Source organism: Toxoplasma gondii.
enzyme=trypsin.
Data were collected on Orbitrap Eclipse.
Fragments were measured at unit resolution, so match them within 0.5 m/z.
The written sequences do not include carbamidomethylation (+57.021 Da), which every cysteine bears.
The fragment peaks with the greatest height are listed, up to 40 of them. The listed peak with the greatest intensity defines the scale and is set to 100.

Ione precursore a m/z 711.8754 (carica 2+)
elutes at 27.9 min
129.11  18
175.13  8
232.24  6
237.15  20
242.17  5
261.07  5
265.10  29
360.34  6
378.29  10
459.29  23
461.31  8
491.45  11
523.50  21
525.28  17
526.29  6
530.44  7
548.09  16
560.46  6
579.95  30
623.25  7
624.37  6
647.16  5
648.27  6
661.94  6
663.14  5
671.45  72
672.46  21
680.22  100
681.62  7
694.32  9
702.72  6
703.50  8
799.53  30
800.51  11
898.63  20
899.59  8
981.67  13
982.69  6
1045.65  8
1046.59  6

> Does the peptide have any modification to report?
Yes, the peptide is modified: oxidation on M4.

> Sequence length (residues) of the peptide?
The peptide has 12 residues.

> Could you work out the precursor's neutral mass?
It comes to 1421.736 Da, via (m/z − 1.00728) × 2.

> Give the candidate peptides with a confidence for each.
TYIM[Oxidation]VKPDGVQR [confident, 99%]

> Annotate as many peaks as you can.
175.13: y1 +R, 459.29: y4 +GVQ, 671.45: y6 +PD, 799.53: y7 +K, 898.63: y8 +V, 1045.65: y9 +M[Oxidation], 523.50: y9^2+, 579.95: y10^2+ +I, 265.10: b2 +TY, 378.29: b3 +I, 525.28: b4 +M[Oxidation], 624.37: b5 +V, 360.34: b3-18, 237.15: a2, 526.29: b4 iso1, 672.46: y6 iso1, 800.51: y7 iso1, 899.59: y8 iso1, 1046.59: y9 iso1

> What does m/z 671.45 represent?
m/z 671.45 is due to y6, that is, the last 6 residues (PDGVQR), charge 1+.

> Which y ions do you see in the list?
y1, y4, y6, y7, y8, y9 and y10.

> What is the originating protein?
Nucleoside diphosphate kinase (TGME49_295350, A0A125YXT9), residues 9 to 20.

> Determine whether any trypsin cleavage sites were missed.
Missed cleavages: none.